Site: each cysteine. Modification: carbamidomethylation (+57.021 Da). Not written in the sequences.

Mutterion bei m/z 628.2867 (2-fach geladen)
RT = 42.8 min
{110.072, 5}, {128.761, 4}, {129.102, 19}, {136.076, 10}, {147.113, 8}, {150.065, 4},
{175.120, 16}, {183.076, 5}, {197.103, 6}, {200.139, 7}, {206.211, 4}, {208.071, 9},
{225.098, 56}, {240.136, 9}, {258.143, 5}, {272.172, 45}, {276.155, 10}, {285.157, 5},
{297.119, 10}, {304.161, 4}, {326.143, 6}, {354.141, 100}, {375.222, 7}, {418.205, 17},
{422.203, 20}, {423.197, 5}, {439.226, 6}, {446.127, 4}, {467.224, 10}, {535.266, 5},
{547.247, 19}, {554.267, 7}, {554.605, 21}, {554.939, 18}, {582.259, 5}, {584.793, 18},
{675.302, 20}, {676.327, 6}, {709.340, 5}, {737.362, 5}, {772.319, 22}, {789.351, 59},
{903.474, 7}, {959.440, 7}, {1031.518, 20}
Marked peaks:
y1	175.120
b2	183.076
int NGL	285.157
b3	297.119
y2	304.161
a4	326.143
b4	354.141
y3	418.205
b5	467.224
y4	547.247
y5	675.302
y6-NH3	772.319
y6	789.351
y8	959.440
Top hit: (pyro)-QANGLNQENER
Probability: 0.99
Could also be: -
Precursor error: -0.0 ppm; Explained intensity: 45%; Bond coverage: 9 of 10; Species: Homo sapiens; Precursor neutral mass: 1254.559 Da; Stretches of unproven order: Q1-A2

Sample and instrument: The specimen is from Homo sapiens. Experimental condition: strain: OVCAR433; material: exosomes from cell culture; health: epithelial ovarian cancer; method: Q Exactive LC-MS/MS. Digested with trypsin. Precursors were fragmented using HCD.